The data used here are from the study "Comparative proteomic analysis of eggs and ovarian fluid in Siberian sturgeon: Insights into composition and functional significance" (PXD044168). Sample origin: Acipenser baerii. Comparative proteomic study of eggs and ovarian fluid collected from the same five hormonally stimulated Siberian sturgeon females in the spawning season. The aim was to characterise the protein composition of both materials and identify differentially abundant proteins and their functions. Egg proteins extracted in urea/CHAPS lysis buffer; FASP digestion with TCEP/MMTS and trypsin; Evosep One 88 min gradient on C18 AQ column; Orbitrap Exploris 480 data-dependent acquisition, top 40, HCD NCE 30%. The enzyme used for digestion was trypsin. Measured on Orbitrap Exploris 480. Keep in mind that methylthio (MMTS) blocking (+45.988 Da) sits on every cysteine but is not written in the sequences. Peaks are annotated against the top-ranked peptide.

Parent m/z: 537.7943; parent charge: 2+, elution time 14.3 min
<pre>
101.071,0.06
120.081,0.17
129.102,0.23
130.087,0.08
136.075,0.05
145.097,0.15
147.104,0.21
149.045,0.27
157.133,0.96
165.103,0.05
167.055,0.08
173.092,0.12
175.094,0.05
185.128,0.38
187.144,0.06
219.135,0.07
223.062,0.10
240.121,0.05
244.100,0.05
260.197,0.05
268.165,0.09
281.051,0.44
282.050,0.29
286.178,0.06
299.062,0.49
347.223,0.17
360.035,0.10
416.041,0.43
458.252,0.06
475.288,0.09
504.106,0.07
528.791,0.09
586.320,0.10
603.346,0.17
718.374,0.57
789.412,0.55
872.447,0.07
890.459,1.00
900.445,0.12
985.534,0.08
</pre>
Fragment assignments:
260.197,y2
475.288,y4
603.346,y5
718.374,y6
789.412,y7
890.459,y8
185.128,b2
286.178,b3
129.102,y1-H2O
130.087,y1-NH3
586.320,y5-NH3
872.447,y8-H2O
985.534,y9-H2O
268.165,b3-H2O
157.133,a2
528.791,precursor-H2O^2
145.097,int(TA-CO)
173.092,int(TA)
101.071,imm(Q)
ID: ALTADQQSLK 99%
Mods: none | Monoisotopic mass: 1073.5717 Da | Precursor error: +2.2 ppm | Backbone bonds with an ion: 6 of 9 | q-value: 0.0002 | Source protein: Cytochrome c oxidase subunit 4 (AOXY_G26361, A0AAD8FY79) | Precursor neutral mass: 1073.574 Da | Order taken from the database: A1-L2, Q7-S8, L9-K10